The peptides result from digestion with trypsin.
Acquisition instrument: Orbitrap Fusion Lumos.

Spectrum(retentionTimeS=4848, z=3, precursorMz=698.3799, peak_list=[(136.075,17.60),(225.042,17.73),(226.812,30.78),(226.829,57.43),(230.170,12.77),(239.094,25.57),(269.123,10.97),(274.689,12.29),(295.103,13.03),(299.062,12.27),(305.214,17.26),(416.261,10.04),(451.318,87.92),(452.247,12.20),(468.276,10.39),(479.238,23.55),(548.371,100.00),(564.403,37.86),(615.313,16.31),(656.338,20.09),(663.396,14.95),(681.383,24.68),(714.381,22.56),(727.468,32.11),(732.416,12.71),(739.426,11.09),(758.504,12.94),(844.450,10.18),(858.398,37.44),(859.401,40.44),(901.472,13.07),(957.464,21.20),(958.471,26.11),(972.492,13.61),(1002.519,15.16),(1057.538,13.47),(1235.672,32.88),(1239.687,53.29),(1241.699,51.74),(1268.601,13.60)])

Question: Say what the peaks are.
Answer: y2 (548.37) | y1 (451.32) | b3 (714.38) | b5 (957.46) | imm(Y) (136.08) | intact tag (305.21) | b2 (615.31) | y3 (663.40) | y2++ (274.69) | b1 (452.25)

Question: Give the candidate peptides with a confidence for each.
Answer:
* [TMTpro]-M[Oxidation]YVNEVFGGLDPK[TMTpro] (confidence 0.99)

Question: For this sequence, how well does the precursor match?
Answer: Using the theoretical m/z of 698.3793, one obtains an error of +0.9 ppm.

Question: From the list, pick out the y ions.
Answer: y1, y2 and y3.

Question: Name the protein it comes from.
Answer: GTP cyclohydrolase 1 (folE, Q6MK87), residues 90 to 102.